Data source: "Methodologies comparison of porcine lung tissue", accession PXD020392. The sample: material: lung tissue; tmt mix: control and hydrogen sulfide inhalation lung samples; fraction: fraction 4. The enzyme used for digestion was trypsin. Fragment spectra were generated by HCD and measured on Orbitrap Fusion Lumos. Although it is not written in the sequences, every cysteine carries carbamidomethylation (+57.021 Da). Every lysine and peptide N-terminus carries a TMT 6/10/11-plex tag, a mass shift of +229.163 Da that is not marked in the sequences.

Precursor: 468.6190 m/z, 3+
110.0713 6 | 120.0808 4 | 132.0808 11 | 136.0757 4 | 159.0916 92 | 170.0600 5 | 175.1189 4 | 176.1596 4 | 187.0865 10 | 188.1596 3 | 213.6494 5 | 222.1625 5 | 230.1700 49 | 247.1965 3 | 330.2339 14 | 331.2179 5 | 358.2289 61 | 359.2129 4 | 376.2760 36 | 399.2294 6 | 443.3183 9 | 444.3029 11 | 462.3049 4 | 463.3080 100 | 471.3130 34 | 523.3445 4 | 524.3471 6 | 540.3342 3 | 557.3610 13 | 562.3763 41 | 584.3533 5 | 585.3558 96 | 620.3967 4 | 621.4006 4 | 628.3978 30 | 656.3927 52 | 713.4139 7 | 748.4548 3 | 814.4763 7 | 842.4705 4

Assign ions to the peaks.
| m/z | ion |
|---|---|
| 376.2760 | y(1) |
| 463.3080 | y(2) |
| 562.3763 | y(3) |
| 748.4548 | y(4) |
| 358.2289 | b(1) |
| 471.3130 | b(2) |
| 585.3558 | b(3) |
| 656.3927 | b(4) |
| 842.4705 | b(5) |
| 330.2339 | a(1) |
| 443.3183 | a(2) |
| 557.3610 | a(3) |
| 628.3978 | a(4) |
| 814.4763 | a(5) |
| 159.0916 | imm(W) |
| 230.1700 | whole tag |

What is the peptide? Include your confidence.
QINAWVSK
Assignment confidence: high
Runners-up: none close

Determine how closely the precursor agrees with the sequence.
Theoretical m/z = 468.6186, thus error = +1.0 ppm.

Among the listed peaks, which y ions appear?
y1, y2, y3 and y4.